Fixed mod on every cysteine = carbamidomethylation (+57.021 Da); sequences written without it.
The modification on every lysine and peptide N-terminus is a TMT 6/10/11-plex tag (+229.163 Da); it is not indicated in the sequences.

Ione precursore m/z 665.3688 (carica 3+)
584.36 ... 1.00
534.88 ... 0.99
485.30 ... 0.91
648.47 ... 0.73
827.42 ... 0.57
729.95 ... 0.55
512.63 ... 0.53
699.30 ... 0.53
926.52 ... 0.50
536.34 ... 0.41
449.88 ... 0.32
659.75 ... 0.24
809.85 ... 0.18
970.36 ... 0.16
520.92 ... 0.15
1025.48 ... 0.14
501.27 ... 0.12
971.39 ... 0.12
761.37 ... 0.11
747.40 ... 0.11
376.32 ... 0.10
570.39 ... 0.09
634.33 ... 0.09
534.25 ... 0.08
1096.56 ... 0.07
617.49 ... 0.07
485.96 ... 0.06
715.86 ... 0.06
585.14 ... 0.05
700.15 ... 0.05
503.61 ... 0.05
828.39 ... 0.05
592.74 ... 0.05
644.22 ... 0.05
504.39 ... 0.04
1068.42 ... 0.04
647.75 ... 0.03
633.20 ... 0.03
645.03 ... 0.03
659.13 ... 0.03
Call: VGDIFHAVVQYCK (prob. 0.99)
PTMs: only the fixed ones
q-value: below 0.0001
Protein: A-kinase anchor protein SPHKAP (Sphkap, Q6NSW3)
Protein positions: 1655-1667
Organism: Mus musculus
Neutral mass: 1993.085 Da
What each peak is: 376.32 y1; 536.34 y2; 699.30 y3; 827.42 y4; 926.52 y5; 1025.48 y6; 1096.56 y7; 617.49 y8^2; 747.40 y10^2; 501.27 b3; 761.37 b5; 449.88 b6^2; 485.30 b7^2; 534.88 b8^2; 584.36 b9^2; 648.47 b10^2; 729.95 b11^2; 809.85 b12^2; 659.75 prec-H2O^3; 700.15 y3 M+1; 828.39 y4 M+1

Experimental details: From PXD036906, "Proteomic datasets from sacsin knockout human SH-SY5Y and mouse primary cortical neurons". The sample was obtained from Mus musculus. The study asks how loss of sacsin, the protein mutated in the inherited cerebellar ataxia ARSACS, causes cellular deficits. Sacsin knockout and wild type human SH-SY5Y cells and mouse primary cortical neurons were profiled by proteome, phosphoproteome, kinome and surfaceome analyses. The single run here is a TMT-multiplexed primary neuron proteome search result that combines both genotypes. Proteolysis: trypsin. MS2 fragmentation method: CID. Low-resolution MS/MS; allow 0.5 m/z on fragment masses.